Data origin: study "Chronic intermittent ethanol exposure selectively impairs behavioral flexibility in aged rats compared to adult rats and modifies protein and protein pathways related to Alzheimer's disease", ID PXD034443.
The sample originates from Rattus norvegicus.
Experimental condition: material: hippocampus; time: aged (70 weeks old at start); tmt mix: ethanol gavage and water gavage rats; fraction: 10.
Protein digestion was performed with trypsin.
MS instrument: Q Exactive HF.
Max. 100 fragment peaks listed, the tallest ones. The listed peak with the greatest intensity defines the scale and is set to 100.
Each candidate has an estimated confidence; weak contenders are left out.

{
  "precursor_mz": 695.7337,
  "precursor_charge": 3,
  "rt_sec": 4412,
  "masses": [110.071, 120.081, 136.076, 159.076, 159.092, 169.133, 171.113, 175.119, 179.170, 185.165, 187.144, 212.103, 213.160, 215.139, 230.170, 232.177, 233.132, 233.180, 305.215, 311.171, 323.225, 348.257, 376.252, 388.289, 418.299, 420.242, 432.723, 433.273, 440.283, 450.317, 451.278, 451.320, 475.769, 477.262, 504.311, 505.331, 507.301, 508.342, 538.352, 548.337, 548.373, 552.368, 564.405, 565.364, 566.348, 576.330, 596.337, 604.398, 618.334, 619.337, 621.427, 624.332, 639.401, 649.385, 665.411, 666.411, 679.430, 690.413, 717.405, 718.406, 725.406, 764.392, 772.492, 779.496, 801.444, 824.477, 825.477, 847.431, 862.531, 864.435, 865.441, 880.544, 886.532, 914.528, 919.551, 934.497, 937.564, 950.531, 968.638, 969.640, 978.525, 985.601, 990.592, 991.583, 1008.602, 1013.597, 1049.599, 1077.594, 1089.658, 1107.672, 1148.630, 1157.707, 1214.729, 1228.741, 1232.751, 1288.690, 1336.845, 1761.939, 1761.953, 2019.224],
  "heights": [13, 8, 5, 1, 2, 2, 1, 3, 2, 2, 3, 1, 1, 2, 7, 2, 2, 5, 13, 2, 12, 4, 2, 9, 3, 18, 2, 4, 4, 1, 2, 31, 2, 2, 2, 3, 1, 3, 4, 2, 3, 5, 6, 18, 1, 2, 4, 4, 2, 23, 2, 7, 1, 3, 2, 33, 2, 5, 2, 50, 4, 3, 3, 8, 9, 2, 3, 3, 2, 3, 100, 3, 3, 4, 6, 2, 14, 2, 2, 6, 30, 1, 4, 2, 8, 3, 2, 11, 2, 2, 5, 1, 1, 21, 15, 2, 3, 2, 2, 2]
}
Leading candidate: [+304.2071]-QADVM[+15.9949]IVAGTLTNK[+304.2071]
Probability correct: 99%
Alternatives: none
Formula: C78[13C]14H159N19[15N]4O28S; Calculated mass: 2084.1797 Da; Intensity explained: 63%; Cleavages seen: 13 of 13; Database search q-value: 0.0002; Protein: NADH dehydrogenase [ubiquinone] iron-sulfur protein 7, mitochondrial (Ndufs7, F7ELE5); Location: 174-187; Species: Rattus norvegicus; Stretches of unproven order: none
Fragment ions: 451.320 -> y1 | 565.364 -> y2 | 666.411 -> y3 | 779.496 -> y4 | 880.544 -> y5 | 937.564 -> y6 | 1008.602 -> y7 | 1107.672 -> y8 | 433.273 -> b1 | 504.311 -> b2 | 619.337 -> b3 | 718.406 -> b4 | 865.441 -> b5 | 978.525 -> b6 | 1077.594 -> b7 | 1148.630 -> b8 | 548.337 -> y2-NH3 | 649.385 -> y3-NH3 | 862.531 -> y5-H2O | 919.551 -> y6-H2O | 990.592 -> y7-H2O | 991.583 -> y7-NH3 | 1089.658 -> y8-H2O | 801.444 -> b5-CH4SO | 847.431 -> b5-H2O | 914.528 -> b6-CH4SO | 1013.597 -> b7-CH4SO | 1288.690 -> b10-H2O | 690.413 -> a4 | 950.531 -> a6 | 1049.599 -> a7 | 159.076 -> GT internal | 171.113 -> VA internal | 185.165 -> IV-CO internal | 187.144 -> TL-CO internal | 213.160 -> IV internal | 215.139 -> TL internal | 305.215 -> whole tag